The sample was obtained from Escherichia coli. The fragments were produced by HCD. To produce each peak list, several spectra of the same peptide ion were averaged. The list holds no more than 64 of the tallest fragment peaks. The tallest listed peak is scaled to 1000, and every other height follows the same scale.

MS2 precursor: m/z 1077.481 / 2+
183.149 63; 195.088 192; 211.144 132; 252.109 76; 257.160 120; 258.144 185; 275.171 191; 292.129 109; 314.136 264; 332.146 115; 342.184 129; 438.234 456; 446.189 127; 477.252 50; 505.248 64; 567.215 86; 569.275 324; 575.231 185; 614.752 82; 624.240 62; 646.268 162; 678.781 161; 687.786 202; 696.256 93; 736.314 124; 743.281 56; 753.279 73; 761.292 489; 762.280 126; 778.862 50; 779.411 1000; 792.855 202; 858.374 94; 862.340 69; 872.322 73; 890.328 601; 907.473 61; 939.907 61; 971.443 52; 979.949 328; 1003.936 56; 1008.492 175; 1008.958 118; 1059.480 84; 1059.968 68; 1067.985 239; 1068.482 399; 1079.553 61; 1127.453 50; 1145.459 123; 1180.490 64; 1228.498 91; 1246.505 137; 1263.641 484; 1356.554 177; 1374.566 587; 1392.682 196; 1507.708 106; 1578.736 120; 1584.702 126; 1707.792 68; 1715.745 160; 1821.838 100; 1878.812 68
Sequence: HGHNEADEPSATQPLMYQ[+0.9840]K
Est. probability: 75%
Could also be: HGHN[+0.9840]EADEPSATQPLMYQK [20%]
Source protein: 2-oxoglutarate dehydrogenase E1 component (sucA, P0AFG3); Location: 458-476; Organism: Escherichia coli
Explained peaks (top candidate): int. PL-CO (183.15), b_2 (195.09), int. PL (211.14), int. HN (252.11), y_2-H2O (258.14), b_3-H2O (314.14), b_3 (332.15), int. PLM (342.18), b_4 (446.19), int. PLMY (505.25), b_5 (575.23), b_12-H2O(2+) (614.75), b_6 (646.27), b_13-H2O(2+) (678.78), b_13(2+) (687.79), b_14(2+) (736.31), b_7-H2O (743.28), b_7 (761.29), b_15(2+) (792.86), b_16(2+) (858.37), b_8-H2O (872.32), b_17(2+) (939.91), y_17-H2O(2+) (971.44), y_18(2+) (1008.96), p-H2O(2+) (1068.48), b_11-H2O (1127.45), b_11 (1145.46), b_12-H2O (1228.50), b_12 (1246.51), b_13-H2O (1356.55), b_13 (1374.57), b_15 (1584.70), b_16 (1715.75), b_17 (1878.81)